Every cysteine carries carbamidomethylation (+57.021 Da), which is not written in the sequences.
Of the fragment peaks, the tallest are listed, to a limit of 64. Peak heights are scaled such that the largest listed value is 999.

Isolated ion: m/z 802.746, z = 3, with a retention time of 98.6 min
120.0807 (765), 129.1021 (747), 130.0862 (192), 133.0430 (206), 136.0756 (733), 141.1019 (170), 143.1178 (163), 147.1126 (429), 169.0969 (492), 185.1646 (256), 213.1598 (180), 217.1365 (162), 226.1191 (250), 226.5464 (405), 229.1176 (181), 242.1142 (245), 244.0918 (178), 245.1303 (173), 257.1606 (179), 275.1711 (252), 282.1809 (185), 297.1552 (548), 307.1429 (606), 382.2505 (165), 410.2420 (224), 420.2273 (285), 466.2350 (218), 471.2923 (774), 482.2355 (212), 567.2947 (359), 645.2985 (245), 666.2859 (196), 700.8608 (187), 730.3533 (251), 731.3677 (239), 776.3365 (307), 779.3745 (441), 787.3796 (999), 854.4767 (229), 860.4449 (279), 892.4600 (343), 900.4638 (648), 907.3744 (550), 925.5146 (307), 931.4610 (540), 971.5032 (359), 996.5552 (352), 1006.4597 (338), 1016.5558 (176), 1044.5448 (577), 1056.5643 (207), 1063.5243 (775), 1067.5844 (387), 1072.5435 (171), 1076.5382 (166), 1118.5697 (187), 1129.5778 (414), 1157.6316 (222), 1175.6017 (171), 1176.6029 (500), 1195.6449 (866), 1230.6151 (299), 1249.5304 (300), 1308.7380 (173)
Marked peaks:
147.11: y1 +K
307.14: y2 +C
420.23: y3 +L
567.29: y4 +F
730.35: y5 +Y
787.38: y6 +G
900.46: y7 +L
971.50: y8 +A
1072.54: y9 +T
1129.58: y10 +G
1230.62: y11 +T
700.86: y13^2+ +GI
666.29: b5
779.37: b6 +I
892.46: b7 +I
1063.52: b10 +GGG
1176.60: b11 +I
129.10: y1-18
130.09: y1-17
931.46: b8-18
466.24: b8-18^2+
120.08: imm(F)
133.04: imm(C(cam))
136.08: imm(Y)
Sequence: KYDVCIIGGGITGTALGYFLCK (prob. 99%)
Chemical formula: C109H172N26O31S2 | Monoisotopic mass: 2405.2123 Da | Matched intensity: 48% | Backbone bonds with an ion: 16 of 21 | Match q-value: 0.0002 | Organism: Fervidobacterium pennivorans | Observed mass: 2405.216 Da | Order taken from the database: K1-C5

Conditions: The material is from Fervidobacterium pennivorans DSM 9078. The sample: strain: DSM 9078; genome: CP003260. Proteolytic enzyme: trypsin. Acquisition instrument: Orbitrap Exploris 480.